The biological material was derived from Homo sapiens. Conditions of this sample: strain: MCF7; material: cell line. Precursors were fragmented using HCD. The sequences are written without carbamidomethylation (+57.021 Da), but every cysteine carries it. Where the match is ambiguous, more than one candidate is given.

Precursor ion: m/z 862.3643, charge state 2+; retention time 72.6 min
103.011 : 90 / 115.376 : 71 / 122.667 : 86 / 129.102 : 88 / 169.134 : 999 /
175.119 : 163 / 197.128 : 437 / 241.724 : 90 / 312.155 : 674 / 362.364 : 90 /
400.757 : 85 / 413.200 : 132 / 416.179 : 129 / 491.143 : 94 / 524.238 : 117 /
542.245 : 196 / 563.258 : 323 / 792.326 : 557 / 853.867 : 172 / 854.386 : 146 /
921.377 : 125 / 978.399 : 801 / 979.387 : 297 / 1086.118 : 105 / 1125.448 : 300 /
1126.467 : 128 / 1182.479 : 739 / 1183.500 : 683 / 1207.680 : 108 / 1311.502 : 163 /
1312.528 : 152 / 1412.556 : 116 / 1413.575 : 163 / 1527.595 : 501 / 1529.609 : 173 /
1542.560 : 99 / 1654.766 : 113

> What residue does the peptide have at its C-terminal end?
Arginine, R.

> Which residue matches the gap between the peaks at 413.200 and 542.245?
The spacing comes out at 129.045. That corresponds to glutamate (E), residue mass 129.043.

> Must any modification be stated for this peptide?
Nope.

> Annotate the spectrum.
y1 175.119
y4 563.258
y7 792.326
y8 921.377
y9 978.399
y10 1125.448
y11 1182.479
y12 1311.502
y13 1412.556
y14 1527.595
b2 197.128
b3 312.155
b4 413.200
b5 542.245
b5-H2O 524.238
a2 169.134
parent-NH3++ 853.867

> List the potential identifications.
{"PVDTEGFGEGGDMQER": "secure, 99%"}

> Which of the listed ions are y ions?
y1, y4, y7, y8, y9, y10, y11, y12, y13 and y14.